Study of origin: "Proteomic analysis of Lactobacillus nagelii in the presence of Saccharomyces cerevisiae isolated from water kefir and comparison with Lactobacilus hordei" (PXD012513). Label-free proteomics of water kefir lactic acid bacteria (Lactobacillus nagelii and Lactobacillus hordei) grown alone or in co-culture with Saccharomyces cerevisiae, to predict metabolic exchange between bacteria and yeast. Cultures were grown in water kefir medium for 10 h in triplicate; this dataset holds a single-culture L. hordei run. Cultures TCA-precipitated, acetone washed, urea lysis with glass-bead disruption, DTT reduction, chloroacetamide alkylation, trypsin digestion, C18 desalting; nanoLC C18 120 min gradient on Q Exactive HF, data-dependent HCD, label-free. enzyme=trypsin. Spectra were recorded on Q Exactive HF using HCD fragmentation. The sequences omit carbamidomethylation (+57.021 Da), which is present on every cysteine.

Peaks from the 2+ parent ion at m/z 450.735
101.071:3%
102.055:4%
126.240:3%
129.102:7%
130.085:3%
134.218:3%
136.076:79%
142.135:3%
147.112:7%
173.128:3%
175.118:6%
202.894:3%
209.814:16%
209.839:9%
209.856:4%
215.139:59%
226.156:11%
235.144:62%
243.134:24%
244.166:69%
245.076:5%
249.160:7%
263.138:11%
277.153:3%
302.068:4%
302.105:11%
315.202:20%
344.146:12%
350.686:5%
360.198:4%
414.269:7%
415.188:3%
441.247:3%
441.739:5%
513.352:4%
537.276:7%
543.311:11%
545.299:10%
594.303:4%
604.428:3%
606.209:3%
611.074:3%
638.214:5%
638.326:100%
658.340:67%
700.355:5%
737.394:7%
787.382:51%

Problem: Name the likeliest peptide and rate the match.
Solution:
- LEDEVAPK | 0.99

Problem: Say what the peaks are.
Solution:
- y2, 244.166
- y6, 658.340
- a2, 215.139
- y7, 787.382
- b2, 243.134
- y3, 315.202
- internal DEV, 344.146
- y2-18, 226.156
- y5, 543.311
- y1-18, 129.102
- y4, 414.269
- y1, 147.112
- internal ED, 245.076
- imm E, 102.055
- y1-17, 130.085